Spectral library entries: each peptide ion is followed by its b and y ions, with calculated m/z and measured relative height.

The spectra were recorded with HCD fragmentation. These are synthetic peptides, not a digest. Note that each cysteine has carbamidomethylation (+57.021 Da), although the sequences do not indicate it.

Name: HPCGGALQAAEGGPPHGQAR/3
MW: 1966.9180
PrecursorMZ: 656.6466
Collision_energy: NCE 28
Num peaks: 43
175.119 14 y1
235.119 93 b2
246.156 7 y2
333.178 3 y6^2
347.160 28 b7^2
381.704 97 y7^2
410.215 38 y8^2
411.190 66 b8^2
431.236 28 y4
438.725 69 y9^2
446.708 86 b9^2
482.227 31 b10^2
503.247 24 y10^2
538.765 28 y11^2
546.748 10 b11^2
568.295 14 y5
574.284 21 y12^2
575.259 10 b12^2
580.230 31 b6
603.770 3 b13^2
638.313 10 y13^2
665.348 45 y6
693.314 31 b7
694.855 7 y14^2
762.401 76 y7
769.352 10 b16^2
787.395 34 y17^2
819.422 31 y8
821.372 31 b8
861.892 3 b18^2
867.410 97 y18^2
876.443 100 y9
892.409 24 b9
897.410 7 b19^2
915.937 55 y19^2
963.447 14 b10
1005.486 55 y10
1076.523 31 y11
1092.489 17 b11
1147.560 21 y12
1149.511 10 b12
1206.532 21 b13
1275.619 3 y13

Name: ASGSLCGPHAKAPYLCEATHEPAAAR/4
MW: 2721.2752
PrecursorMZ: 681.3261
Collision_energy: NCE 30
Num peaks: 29
159.076 32 b2
175.119 11 y1
303.130 8 b4
376.196 11 y7^2
426.720 5 y8^2
462.238 5 y9^2
485.283 50 y5
529.252 8 y14^3
569.277 5 b12^2
606.775 11 y11^2
614.326 18 y6
663.317 16 y12^2
697.346 8 y19^3
716.353 34 y20^3
744.849 5 y13^2
751.385 18 y7
769.697 53 y21^3
793.375 34 y14^2
807.391 39 y22^3
828.894 11 y15^2
836.402 24 y23^3
852.432 16 y8
855.409 100 y24^3
884.420 45 y25^3
892.941 8 y16^2
923.469 8 y9
928.460 8 y17^2
1052.512 5 y10
1212.543 5 y11

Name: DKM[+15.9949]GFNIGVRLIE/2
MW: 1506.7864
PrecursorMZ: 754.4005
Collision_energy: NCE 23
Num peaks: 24
148.060 1 y1
244.129 23 b2
261.145 3 y2
374.229 2 y3
391.165 8 b3
448.186 3 b4
530.330 15 y4
567.790 6 b10^2
595.254 7 b5
624.332 23 b11^2
629.398 4 y5
632.840 7 y11^2
680.874 100 b12^2
686.420 34 y6
696.887 43 y12^2
799.504 10 y7
822.381 13 b7
879.403 1 b8
913.547 13 y8
978.471 5 b9
1060.615 4 y9
1117.636 16 y10
1247.656 1 b11
1264.672 12 y11

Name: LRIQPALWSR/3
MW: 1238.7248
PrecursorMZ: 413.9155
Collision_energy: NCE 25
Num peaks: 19
175.119 6 y1
224.619 3 y3^2
256.171 19 b4^2
262.151 13 y2
270.192 4 b2
281.161 5 y4^2
304.698 35 b5^2
340.216 17 b6^2
365.206 15 y6^2
383.277 4 b3
396.758 4 b7^2
448.230 77 y3
511.335 83 b4
561.314 100 y4
563.828 1 y9^2
632.352 12 y5
679.425 29 b6
729.404 13 y6
792.509 6 b7

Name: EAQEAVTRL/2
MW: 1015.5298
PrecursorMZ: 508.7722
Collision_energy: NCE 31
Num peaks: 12
132.102 6 y1
201.087 15 b2
288.203 9 y2
329.146 14 b3
389.251 69 y3
408.732 4 y7^2
458.188 3 b4
488.319 64 y4
559.356 100 y5
688.399 100 y6
816.457 38 y7
887.495 3 y8

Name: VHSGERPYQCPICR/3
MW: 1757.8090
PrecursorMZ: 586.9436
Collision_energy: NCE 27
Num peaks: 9
175.119 1 y1
237.135 23 b2
324.167 2 b3
545.286 2 y4
689.821 2 y10^2
705.317 2 y5
718.332 13 y11^2
761.848 100 y12^2
830.378 4 y13^2

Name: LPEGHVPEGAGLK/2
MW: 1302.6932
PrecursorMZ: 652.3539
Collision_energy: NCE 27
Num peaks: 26
147.113 14 y1
211.144 8 b2
260.197 2 y2
317.218 3 y3
340.187 4 b3
388.255 1 y4
397.208 3 b4
445.277 5 y5
454.253 4 y9^2
482.764 8 y10^2
522.759 4 b11^2
534.267 12 b5
547.285 13 y11^2
579.301 1 b12^2
595.812 100 y12^2
633.336 36 b6
671.372 62 y7
770.441 17 y8
859.431 3 b8
907.500 7 y9
964.521 10 y10
987.489 3 b10
1044.511 9 b11
1093.564 14 y11
1157.595 11 b12
1190.616 2 y12

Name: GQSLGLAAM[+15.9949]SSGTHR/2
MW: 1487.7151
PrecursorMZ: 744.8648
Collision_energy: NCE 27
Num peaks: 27
175.119 15 y1
186.087 26 b2
273.119 27 b3
312.178 10 y2
386.203 4 b4
413.226 5 y3
443.225 9 b5
467.214 6 y9^2
470.247 11 y4
523.756 6 y10^2
552.267 28 y11^2
556.309 17 b6
557.279 10 y5
608.809 31 y12^2
627.346 8 b7
644.311 27 y6
652.325 54 y13^2
698.383 4 b8
716.354 5 y14^2
791.346 35 y7
862.384 75 y8
933.421 100 y9
1046.505 34 y10
1103.526 84 y11
1216.610 14 y12
1303.642 19 y13
1314.611 9 b14

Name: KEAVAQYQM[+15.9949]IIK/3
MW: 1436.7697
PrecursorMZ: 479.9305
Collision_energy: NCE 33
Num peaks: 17
147.113 100 y1
250.147 4 b5^2
258.145 22 b2
260.197 31 y2
314.177 4 b6^2
329.182 22 b3
373.281 10 y3
406.223 6 y6^2
428.250 61 b4
499.287 45 b5
520.316 22 y4
533.255 6 b9^2
627.346 22 b6
648.375 24 y5
790.409 4 b7
811.438 20 y6
1065.503 2 b9

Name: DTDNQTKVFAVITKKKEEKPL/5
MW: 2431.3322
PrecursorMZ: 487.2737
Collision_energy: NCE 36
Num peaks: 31
132.102 12 y1
217.082 24 b2
229.155 100 y2
357.250 5 y3
367.561 4 y9^3
372.219 2 y6^2
405.255 11 y10^3
436.266 6 y7^2
438.278 9 y11^3
461.957 4 y12^3
486.292 6 y4
500.314 12 y8^2
510.980 6 y13^3
544.003 3 y14^3
550.837 47 y9^2
586.701 3 y15^3
607.379 42 y10^2
615.335 3 y5
620.384 3 y16^3
656.914 19 y11^2
663.070 2 y17^3
692.432 18 y12^2
701.084 1 y18^3
739.426 2 y19^3
743.430 6 y6
765.966 11 y13^2
815.501 5 y14^2
871.525 7 y7
902.421 2 b8
999.620 2 y8
1100.667 2 y9

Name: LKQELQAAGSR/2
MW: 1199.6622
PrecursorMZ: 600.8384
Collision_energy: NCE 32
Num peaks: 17
175.119 4 y1
242.186 27 b2
262.151 2 y2
319.172 9 y3
370.245 17 b3
390.210 11 y4
461.247 21 y5
480.249 3 y9^2
499.287 5 b4
544.296 44 y10^2
589.305 28 y6
612.372 3 b5
702.389 30 y7
740.430 2 b6
831.432 46 y8
959.490 100 y9
1087.585 2 y10

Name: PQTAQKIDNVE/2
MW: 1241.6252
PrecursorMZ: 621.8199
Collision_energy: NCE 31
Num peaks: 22
148.060 19 y1
226.119 100 b2
247.129 24 y2
327.166 31 b3
361.172 5 y3
398.203 12 b4
441.738 28 b8^2
498.759 23 b9^2
526.262 31 b5
548.293 34 b10^2
573.293 4 y10^2
589.283 3 y5
654.357 13 b6
717.378 12 y6
767.441 10 b7
845.436 11 y7
882.468 19 b8
916.473 20 y8
996.511 15 b9
1017.521 62 y9
1095.579 5 b10
1145.580 8 y10